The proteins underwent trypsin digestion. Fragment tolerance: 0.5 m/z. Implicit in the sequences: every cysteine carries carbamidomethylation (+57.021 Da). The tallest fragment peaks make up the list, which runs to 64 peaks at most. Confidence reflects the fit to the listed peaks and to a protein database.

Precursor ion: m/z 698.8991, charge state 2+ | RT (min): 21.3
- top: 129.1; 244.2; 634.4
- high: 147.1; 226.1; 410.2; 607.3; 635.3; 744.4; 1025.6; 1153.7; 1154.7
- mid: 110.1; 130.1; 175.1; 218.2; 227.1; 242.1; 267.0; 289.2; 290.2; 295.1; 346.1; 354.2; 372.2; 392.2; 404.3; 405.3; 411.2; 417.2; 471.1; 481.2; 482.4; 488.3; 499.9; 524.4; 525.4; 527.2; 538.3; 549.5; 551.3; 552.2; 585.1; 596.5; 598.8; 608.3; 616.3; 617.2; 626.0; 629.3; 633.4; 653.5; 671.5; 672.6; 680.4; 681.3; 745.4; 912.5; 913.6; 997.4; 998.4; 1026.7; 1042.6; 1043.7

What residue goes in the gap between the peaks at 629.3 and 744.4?
The gap amounts to 115.1; the matching residue is aspartate (D) at residue mass 115.0.

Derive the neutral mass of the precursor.
1395.784 Da = 2 × (m/z − 1.00728).

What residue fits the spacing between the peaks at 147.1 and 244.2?
The interval measures 97.1 and matches proline (P), residue mass 97.1.

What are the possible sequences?
LSGNTRDPALKPK (0.99)

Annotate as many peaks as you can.
y1-H2O (129.1), y1 (147.1), y2-H2O (226.1), y2 (244.2), b4-H2O (354.2), b4 or y3 (372.2), y5-H2O (538.3), y11++ (598.8), b12++ (626.0), b6 (629.3), y6 (653.5), b7 (744.4), b7 isotope (745.4), b9 (912.5), b9 isotope (913.6), y9 (1025.6), y9 isotope (1026.7), b11 (1153.7), b11 isotope (1154.7)

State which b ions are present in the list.
b6, b7, b9, b11 and b12.

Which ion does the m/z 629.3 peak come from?
The identity of the m/z 629.3 peak is b6: the first 6 residues (LSGNTR), charge 1+.